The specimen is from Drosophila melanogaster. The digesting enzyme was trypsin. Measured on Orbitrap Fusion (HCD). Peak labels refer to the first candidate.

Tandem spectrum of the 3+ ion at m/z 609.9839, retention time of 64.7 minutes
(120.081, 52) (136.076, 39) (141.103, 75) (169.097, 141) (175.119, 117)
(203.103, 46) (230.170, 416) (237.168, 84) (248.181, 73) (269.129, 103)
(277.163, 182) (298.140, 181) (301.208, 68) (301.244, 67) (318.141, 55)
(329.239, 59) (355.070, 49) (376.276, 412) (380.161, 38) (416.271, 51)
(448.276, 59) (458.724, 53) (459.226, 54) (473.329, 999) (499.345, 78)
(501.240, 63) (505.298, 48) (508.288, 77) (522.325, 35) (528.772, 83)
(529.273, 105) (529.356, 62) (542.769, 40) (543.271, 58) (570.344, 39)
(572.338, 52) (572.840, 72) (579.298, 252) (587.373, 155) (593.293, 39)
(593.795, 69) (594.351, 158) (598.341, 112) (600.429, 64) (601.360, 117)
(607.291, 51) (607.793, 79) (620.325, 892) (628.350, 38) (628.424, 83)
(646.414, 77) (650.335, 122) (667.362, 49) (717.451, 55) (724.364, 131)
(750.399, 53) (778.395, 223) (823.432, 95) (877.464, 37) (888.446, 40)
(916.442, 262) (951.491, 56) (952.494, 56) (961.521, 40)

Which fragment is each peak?
imm(F): 120.081
imm(Y): 136.076
y1: 175.119
tag ion: 230.170
y4: 508.288
b3: 579.298
b4: 650.335
y6: 724.364
a5: 750.399
b5: 778.395
y7: 823.432
b6: 877.464
y8: 951.491
y8 iso1: 952.494

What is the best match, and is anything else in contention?
(tmt)-SFDAQVQVSEGLYR 0.99

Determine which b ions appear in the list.
b3, b4, b5 and b6.